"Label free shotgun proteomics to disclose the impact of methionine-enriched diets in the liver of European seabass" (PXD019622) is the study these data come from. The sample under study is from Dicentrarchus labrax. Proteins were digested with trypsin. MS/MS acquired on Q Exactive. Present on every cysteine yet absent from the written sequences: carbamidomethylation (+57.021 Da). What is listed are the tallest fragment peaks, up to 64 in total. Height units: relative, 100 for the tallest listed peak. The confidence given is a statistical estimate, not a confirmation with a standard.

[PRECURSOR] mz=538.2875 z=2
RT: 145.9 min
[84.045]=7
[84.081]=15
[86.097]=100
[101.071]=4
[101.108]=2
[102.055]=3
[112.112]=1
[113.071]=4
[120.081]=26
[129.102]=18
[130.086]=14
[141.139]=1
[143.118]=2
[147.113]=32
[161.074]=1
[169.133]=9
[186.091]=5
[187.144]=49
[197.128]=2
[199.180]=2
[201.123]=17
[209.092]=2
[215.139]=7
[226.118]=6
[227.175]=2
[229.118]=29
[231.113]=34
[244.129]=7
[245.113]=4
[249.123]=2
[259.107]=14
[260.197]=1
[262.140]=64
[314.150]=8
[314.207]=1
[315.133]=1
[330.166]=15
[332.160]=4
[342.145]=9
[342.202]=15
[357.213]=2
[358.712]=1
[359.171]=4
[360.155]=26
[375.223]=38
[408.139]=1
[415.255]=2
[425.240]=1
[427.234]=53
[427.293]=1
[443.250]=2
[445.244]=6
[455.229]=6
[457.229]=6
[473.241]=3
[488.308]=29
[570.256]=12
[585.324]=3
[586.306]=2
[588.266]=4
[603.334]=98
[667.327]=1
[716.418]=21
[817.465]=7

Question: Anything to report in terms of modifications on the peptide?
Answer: Yes. Modification entry: cyclisation to pyroglutamate on the N-terminus.

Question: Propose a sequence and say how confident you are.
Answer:
1) [Gln->pyro-Glu]-QFTIDLLDK (confidence 0.99)

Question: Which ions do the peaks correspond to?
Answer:
Imm-L/I: 86.097
y5: 603.334
y2: 262.140
internal TI-CO: 187.144
y3: 375.223
a2: 231.113
y1: 147.113
internal ID: 229.118
y4: 488.308
b3: 360.155
Imm-F: 120.081
y6: 716.418
y1-H2O: 129.102
internal ID-CO: 201.123
Imm-K-NH3: 84.081
internal IDL: 342.202
internal TID: 330.166
y1-NH3: 130.086
b2: 259.107
b5-H2O: 570.256
b3-H2O: 342.145
y7: 817.465
y2-H2O: 244.129
internal TI: 215.139
a1: 84.045
b4-H2O: 455.229
internal DLLD: 457.229
a4: 445.244
b5: 588.266
a3: 332.160
Imm-Q: 101.071
y2-NH3: 245.113
b4: 473.241
y5-H2O: 585.324
internal LL-CO: 199.180
internal TIDL: 443.250
y5-NH3: 586.306
internal FT: 249.123
internal TI-H2O: 197.128
y3-H2O: 357.213
Imm-K: 101.108
internal LL: 227.175
y6++: 358.712

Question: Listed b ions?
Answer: b2, b3, b4 and b5.

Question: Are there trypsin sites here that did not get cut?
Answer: No missed sites.

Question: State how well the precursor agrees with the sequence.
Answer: Referenced to the computed m/z of 538.2871, the error is +0.7 ppm.

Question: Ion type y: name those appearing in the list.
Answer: y1, y2, y3, y4, y5, y6 and y7.